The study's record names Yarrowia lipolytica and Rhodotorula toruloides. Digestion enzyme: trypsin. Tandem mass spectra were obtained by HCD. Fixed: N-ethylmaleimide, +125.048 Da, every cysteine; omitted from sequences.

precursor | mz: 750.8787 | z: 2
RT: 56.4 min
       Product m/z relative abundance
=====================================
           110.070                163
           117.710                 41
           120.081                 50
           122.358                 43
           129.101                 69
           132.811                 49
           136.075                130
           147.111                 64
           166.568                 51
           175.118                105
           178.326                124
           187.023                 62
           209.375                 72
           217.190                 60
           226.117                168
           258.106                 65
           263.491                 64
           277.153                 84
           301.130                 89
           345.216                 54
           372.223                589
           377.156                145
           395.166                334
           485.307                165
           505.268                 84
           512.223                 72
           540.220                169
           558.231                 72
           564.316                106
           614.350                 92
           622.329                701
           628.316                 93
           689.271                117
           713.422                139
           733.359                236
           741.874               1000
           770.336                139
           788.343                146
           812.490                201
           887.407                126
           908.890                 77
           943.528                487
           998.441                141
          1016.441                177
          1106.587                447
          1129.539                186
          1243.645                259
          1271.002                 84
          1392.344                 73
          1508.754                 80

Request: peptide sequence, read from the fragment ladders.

Precursor m/z = 750.8787, charge = 2+, neutral mass = 1499.743 Da.

For the y series, read from the C-terminus and start from water plus a proton (19.018):
y1 147.111: +128.093 = K
y3 372.223: +225.112 = a gap, perhaps P + Q
y4 485.307: +113.084 = L/I
y5 614.350: +129.043 = E
y6 713.422: +99.072 = V
y7 812.490: +99.068 = V
y8 943.528: +131.038 = M
y9 1106.587: +163.059 = Y
y10 1243.645: +137.058 = H
From the last y ion to the whole peptide (MH+): 257.11 = a gap, perhaps A + W, or E + Q

b series (read from the N-terminus; start 1.007, a proton):
b2 258.106: +257.099 = a gap, perhaps A + W, or E + Q
b3 395.166: +137.060 = H
b4 558.231: +163.065 = Y
b5 689.271: +131.040 = M
b6 788.343: +99.072 = V
b7 887.407: +99.064 = V
b8 1016.441: +129.034 = E
b9 1129.539: +113.098 = L/I
How far from the last b ion to MH+ minus water? 353.20 = a gap of unknown composition

Sequence with mass gaps: {257.099}HYMVVEL{225.112}K. L is written for L/I.

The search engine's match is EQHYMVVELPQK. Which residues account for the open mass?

Gap 257.099 -> EQ (257.101)
Gap 225.112 -> PQ (225.111)
Its calculated mass is 1499.744 Da, and the precursor gives 1499.743.

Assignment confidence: 0.99
Fragment assignments:
147.11: y1+
372.22: y3+
485.31: y4+
614.35: y5+
713.42: y6+
812.49: y7+
943.53: y8+
1106.59: y9+
1243.65: y10+
622.33: y10++
258.11: b2+
395.17: b3+
558.23: b4+
689.27: b5+
788.34: b6+
887.41: b7+
1016.44: b8+
1129.54: b9+
129.10: y1-H2O+
377.16: b3-H2O+
540.22: b4-H2O+
770.34: b6-H2O+
998.44: b8-H2O+
741.87: parent-H2O++
226.12: PQ internal
301.13: HY internal
110.07: Imm-H
136.08: Imm-Y